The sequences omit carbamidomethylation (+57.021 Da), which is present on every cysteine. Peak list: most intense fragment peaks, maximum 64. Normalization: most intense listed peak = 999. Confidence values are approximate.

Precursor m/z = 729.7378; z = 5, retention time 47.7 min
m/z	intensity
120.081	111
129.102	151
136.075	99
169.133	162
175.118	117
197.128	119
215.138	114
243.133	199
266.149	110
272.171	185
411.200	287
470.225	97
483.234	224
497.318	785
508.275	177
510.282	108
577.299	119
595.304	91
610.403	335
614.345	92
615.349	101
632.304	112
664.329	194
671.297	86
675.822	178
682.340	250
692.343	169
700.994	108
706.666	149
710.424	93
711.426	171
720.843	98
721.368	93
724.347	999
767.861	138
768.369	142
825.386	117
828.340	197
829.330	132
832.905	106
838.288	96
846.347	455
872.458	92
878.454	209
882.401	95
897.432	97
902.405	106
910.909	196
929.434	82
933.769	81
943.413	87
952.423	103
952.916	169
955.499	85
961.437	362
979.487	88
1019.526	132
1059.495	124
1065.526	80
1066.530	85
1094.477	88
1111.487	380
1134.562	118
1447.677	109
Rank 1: LEGSENSEPPALESSPVTGDNSPSEDFM(ox)DIPKPR (0.99)
Modifications: oxidation on M28; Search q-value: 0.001; Protein match: Transcription regulatory protein SNF2 (SNF2, P22082); Protein's organism: Saccharomyces cerevisiae; Residues whose order the peaks leave open: L1-E2, G3-E8, P9-A11, L12-S15, P16-V17, D20-N21, M28-D29, P31-K32
Fragment assignments: {"120.081": "imm F", "169.133": "int PV-28", "175.118": "y1", "197.128": "int PV", "215.138": "a2", "243.133": "b2", "266.149": "int PPA", "272.171": "y2", "470.225": "int PVTGD", "483.234": "y12^3", "497.318": "y4", "508.275": "int PPALE", "595.304": "int PPALES", "610.403": "y5", "632.304": "y10^2", "675.822": "y11^2", "692.343": "y12-64^2", "706.666": "y19^3", "724.347": "y12^2", "767.861": "y13^2", "768.369": "y13^2 M+1", "828.340": "b8-18", "829.330": "b8-17", "846.347": "b8", "872.458": "y7", "882.401": "y15^2", "902.405": "y16-17^2", "910.909": "y16^2", "929.434": "y17-64^2", "933.769": "y26^3", "952.423": "y17-18^2", "952.916": "y17-17^2", "961.437": "y17^2", "1019.526": "y8", "1059.495": "y19^2", "1111.487": "b11", "1134.562": "y9", "1447.677": "y12"}

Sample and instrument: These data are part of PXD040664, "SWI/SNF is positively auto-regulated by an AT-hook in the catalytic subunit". The sample under study is from Saccharomyces cerevisiae. Recorded for this sample: material: purified SWI/SNF complex bound to nucleosomes; treatment: BS3 crosslinking; dose: 115 uM BS3; time: 2 h crosslinking. The digest was prepared with trypsin. The spectra come from LTQ Orbitrap Elite, and fragmentation was by HCD.